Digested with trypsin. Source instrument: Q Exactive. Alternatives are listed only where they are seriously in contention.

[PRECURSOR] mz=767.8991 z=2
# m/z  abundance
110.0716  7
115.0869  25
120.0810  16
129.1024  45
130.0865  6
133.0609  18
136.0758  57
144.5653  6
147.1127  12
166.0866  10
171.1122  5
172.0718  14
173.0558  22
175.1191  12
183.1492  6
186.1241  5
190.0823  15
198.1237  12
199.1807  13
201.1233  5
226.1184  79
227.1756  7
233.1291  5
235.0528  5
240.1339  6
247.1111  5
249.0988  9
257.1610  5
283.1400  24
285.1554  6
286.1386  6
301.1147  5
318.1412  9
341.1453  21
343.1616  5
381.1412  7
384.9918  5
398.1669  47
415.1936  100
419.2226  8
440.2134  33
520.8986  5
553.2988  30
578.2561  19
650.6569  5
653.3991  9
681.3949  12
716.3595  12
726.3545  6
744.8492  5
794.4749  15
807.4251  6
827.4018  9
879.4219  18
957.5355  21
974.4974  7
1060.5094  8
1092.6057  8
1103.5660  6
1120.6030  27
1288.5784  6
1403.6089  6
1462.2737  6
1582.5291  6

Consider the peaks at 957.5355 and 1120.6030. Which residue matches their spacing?
For a gap of 163.0675, the match is tyrosine (Y), with residue mass 163.0633.

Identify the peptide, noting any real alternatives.
KLPNEVIYYPQGN [secure]

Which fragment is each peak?
415.19	y4
136.08	Y immonium
398.17	y4-17
440.21	PNEV internal
553.30	PNEVI internal
1120.60	b9
283.14	PQG internal
173.06	y2-17
957.54	b8
341.15	PNE internal
578.26	y5
133.06	y1
190.08	y2
794.47	b7
172.07	y2-18
681.39	b6
716.36	PNEVIY internal
653.40	a6
318.14	y3
1092.61	a9
343.16	NEV internal
301.11	y3-17